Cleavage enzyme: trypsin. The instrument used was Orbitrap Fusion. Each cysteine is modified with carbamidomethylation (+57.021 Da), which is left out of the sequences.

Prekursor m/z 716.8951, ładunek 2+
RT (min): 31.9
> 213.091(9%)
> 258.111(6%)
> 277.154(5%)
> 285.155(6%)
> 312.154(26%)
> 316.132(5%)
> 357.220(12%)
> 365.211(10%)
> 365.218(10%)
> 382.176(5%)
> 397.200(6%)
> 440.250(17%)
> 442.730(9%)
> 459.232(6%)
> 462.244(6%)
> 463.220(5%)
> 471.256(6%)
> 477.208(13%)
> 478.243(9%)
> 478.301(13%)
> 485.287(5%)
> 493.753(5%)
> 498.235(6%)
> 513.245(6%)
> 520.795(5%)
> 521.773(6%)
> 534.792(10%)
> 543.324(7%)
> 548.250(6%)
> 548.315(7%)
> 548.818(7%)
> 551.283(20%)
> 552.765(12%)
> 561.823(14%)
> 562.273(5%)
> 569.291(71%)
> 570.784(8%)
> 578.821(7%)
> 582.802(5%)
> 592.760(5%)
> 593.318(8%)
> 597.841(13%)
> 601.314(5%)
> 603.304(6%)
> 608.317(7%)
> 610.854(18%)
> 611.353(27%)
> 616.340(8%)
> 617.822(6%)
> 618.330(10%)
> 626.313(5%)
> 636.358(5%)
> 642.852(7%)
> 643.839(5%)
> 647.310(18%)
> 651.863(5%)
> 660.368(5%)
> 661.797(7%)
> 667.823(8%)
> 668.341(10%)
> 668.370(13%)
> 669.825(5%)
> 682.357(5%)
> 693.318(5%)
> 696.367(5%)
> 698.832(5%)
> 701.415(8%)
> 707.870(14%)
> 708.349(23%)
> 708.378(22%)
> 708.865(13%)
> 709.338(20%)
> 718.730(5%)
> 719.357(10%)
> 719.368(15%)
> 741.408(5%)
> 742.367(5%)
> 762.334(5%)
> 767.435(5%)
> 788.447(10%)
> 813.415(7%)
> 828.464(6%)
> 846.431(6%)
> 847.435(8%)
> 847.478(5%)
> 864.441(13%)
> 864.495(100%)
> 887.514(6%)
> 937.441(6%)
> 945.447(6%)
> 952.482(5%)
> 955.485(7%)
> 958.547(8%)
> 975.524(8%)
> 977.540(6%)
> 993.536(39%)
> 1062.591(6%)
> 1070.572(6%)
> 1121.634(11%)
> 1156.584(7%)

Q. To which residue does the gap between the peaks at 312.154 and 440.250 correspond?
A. A difference of 128.096 is observed; it matches lysine (K), residue mass 128.095.

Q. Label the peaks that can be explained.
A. 864.495 (y8), 569.291 (b5), 993.536 (y9), 611.353 (y11²⁺ 13C), 312.154 (b3), 708.378 (precursor-NH3²⁺), 551.283 (b5-H2O), 610.854 (y11²⁺), 440.250 (b4), 668.370 (y12²⁺), 478.301 (y4), 1121.634 (y10), 365.218 (y3), 534.792 (b10²⁺), 213.091 (b2), 442.730 (b8²⁺), 478.243 (b9²⁺), 975.524 (y9-H2O), 955.485 (b9), 813.415 (b7), 277.154 (y2-NH3), 643.839 (b12²⁺), 847.478 (y8-NH3), 767.435 (y7)

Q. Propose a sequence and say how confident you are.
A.
- PDVKEPFAALAFK (very strong, 99%)

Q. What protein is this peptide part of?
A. Elongation factor G (fusA, A0AA94F027, Flavobacterium columnare), residues 322 to 334; it is shared, with other genes numbering 1.

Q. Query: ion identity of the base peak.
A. The peak at m/z 864.495 belongs to y8, i.e. the last 8 residues (PFAALAFK), charge 1+.